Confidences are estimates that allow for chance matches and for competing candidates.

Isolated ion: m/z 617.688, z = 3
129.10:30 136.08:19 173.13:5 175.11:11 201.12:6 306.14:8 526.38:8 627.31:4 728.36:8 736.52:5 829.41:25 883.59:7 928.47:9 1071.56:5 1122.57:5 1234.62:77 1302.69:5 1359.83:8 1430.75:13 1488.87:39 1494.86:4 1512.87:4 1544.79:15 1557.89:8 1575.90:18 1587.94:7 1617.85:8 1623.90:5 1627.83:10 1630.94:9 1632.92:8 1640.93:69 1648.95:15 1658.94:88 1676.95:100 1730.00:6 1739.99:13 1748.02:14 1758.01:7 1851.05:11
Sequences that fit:
* KRLKPLFNKSFESTVG | strong, 90%
Chemical formula: C85H139N23O23; Monoisotopic mass: 1850.0414 Da; Matched intensity: 47%; Observed mass: 1850.042 Da
Fragment annotation:
y2+: 175.11
b4+: 526.38
b6+: 736.52
b7+: 883.59
b11+: 1359.83
b12+: 1488.87
b13+: 1575.90
b14+: 1676.95
b13-H2O+: 1557.89
b14-H2O+: 1658.94
b15-H2O+: 1758.01
a14+: 1648.95
precursor+: 1851.05
int(TV-CO): 173.13
int(TV): 201.12

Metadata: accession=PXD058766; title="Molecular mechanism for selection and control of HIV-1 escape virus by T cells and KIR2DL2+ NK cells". The study covers Homo sapiens and Human immunodeficiency virus 1. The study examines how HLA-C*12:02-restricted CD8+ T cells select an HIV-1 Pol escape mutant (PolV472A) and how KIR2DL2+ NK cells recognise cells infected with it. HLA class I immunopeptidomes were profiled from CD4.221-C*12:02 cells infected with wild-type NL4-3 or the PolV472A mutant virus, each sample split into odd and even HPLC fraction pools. Experimental condition: strain: CD4.221-C*12:02; material: B lymphoblastoid cells; treatment: HIV-1 NL4-3 PolV472A infection; genotype: virus Pol V472A mutant; time: 3 days post infection; extract: HLA class I peptides (W6/32 immunoprecipitation); fraction: odd fraction pool. No digest: the peptides were measured without adding a protease. Recorded on Q Exactive HF.